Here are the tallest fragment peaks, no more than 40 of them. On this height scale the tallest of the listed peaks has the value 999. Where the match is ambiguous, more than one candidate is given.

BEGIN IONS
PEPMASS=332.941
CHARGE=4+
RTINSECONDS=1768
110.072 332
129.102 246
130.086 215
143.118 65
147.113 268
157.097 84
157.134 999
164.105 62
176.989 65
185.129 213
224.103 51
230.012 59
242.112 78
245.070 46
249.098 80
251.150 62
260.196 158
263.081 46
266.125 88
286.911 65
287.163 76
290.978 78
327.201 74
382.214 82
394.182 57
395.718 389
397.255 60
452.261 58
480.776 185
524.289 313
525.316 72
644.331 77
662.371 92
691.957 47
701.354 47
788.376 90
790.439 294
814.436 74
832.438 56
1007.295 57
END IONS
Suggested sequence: ALPSGIGAHQHLK
How sure: 99%
Mods: none; Calculated monoisotopic mass: 1327.7361 Da; Bonds covered: 10 of 12; Source protein: Leucine-rich repeat-containing protein 27 (LRRC27, Q9C0I9); Taxon: Homo sapiens; Observed mass: 1327.735 Da; Residues whose order the peaks leave open: A1-L2, G7-A8
Explained peaks: 110.072 is H immonium; 129.102 is y1-H2O; 130.086 is y1-NH3; 147.113 is y1; 157.134 is a2; 185.129 is b2; 224.103 is internal-PSG-H2O; 242.112 is internal-PSG; 251.150 is internal-HL; 260.196 is y2; 266.125 is internal-HQ; 286.911 is y11++++; 287.163 is y11++++ isotope; 382.214 is y11+++; 394.182 is internal-GAHQ; 395.718 is y7++; 397.255 is y3; 452.261 is y8++; 480.776 is y9++; 524.289 is y10++; 525.316 is y4; 662.371 is y5; 790.439 is y7

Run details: Taxon: Homo sapiens. Digest: trypsin. Ions fragmented via HCD.